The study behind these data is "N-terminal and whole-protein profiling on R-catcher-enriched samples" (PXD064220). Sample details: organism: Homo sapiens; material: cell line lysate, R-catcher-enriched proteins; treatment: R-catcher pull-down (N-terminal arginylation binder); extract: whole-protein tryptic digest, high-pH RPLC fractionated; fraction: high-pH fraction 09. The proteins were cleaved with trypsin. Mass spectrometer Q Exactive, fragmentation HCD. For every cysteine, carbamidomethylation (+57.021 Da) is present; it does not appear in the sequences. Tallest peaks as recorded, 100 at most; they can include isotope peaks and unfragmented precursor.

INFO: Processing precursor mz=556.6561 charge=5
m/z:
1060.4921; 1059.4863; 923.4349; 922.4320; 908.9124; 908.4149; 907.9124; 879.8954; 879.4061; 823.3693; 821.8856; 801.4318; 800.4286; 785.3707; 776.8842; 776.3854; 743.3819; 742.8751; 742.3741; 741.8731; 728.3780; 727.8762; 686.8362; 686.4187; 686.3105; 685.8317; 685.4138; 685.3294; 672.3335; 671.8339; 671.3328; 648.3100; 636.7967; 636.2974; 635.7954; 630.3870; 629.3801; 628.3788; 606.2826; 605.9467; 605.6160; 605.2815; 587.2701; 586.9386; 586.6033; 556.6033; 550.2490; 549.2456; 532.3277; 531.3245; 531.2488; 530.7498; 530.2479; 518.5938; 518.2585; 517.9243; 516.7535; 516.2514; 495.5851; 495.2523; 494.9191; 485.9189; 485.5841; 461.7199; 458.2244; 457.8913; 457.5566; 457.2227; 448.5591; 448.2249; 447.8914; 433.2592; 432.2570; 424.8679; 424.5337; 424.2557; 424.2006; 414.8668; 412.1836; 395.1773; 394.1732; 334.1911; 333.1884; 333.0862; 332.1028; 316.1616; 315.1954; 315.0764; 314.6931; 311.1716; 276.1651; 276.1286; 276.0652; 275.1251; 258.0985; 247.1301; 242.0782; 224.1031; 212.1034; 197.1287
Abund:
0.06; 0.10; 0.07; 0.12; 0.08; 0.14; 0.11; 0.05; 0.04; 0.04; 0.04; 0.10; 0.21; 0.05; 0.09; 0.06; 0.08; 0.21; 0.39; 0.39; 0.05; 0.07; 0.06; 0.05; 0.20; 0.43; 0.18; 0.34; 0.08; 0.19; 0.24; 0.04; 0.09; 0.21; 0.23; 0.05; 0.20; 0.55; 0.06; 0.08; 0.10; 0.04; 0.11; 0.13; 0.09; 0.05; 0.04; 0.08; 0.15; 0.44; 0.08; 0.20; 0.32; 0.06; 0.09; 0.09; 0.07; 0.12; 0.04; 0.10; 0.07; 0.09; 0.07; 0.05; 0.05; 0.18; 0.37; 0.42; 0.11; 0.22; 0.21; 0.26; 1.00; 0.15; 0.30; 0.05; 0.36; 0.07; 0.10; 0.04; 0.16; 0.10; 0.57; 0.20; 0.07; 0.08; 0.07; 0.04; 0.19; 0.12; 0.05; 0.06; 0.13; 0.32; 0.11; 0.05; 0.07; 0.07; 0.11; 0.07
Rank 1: not identified
Neutral mass: 2778.244 Da